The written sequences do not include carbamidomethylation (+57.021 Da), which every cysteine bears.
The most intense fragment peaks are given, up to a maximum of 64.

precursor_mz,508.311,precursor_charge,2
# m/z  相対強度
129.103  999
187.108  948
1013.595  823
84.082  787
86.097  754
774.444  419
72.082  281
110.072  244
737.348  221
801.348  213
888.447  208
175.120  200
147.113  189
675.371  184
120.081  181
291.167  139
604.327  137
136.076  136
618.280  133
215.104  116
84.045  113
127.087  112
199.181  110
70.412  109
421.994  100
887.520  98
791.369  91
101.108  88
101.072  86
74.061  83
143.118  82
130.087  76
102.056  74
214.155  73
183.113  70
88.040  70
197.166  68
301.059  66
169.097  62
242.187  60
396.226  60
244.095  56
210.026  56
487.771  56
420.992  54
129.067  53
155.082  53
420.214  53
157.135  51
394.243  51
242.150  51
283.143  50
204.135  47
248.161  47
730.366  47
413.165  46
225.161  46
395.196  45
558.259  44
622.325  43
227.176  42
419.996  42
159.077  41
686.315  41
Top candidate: KLVAAIESGK - 0.99
Theoretical neutral mass: 1014.6073 Da
What each peak is:
72.082 → Imm-V
84.045 → Imm-E-H2O
84.082 → Imm-K-NH3
86.097 → Imm-L/I
101.108 → a1+
102.056 → Imm-E
129.103 → y1-H2O+
130.087 → y1-NH3+
147.113 → y1+
187.108 → y2-NH3+
204.135 → y2+
225.161 → b2-NH3+
242.150 → int(VAA)
242.187 → b2+
291.167 → y3+
420.214 → y4+
604.327 → y6+
675.371 → y7+
774.444 → y8+
887.520 → y9+

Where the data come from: The biological source of the sample is Enterobacter cloacae. Recorded for this sample: strain: ATCC 23355; material: cell lysate; extract: streptavidin enrichment of click-labelled proteins. For digestion, trypsin was used. Spectra were acquired on Q Exactive Plus. Note that fragments of known charge are reported as if singly charged.